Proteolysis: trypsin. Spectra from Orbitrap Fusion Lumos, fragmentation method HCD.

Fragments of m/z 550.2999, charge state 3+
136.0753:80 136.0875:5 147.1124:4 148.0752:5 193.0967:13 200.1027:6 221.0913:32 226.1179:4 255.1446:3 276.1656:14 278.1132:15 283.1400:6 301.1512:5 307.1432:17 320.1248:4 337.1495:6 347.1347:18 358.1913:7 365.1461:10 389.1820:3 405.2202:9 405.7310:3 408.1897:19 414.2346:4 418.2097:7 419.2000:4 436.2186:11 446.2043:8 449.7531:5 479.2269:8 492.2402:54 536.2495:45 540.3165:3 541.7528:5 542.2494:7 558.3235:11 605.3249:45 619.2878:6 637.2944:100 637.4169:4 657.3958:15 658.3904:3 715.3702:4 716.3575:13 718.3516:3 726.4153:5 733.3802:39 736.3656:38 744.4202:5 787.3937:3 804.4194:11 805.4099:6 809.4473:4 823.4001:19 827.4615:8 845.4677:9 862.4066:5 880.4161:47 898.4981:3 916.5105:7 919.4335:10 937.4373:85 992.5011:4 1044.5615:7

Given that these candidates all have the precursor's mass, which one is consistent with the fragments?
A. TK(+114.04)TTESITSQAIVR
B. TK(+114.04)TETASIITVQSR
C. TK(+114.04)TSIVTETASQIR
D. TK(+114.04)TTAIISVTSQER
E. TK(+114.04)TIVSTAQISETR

Which one? E, TK(+114.04)TIVSTAQISETR. b and y ions matched in the spectrum: 0 for A, 0 for B, 3 for C, 0 for D and 12 for E.

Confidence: near certain, 99%
Fragment annotation: 276.1656 is y2; 283.1400 is int. TAQ-H2O; 301.1512 is int. TAQ; 358.1913 is y6-H2O++; 414.2346 is b7-H2O++; 449.7531 is b8-H2O++; 492.2402 is y4; 540.3165 is b4-H2O; 558.3235 is b4; 605.3249 is y5; 657.3958 is b5; 715.3702 is y6-H2O; 716.3575 is y6-NH3; 726.4153 is b6-H2O; 733.3802 is y6; 744.4202 is b6; 787.3937 is y7-NH3; 804.4194 is y7; 827.4615 is b7-H2O; 845.4677 is b7; 898.4981 is b8-H2O; 916.5105 is b8; 992.5011 is y9; 1044.5615 is b9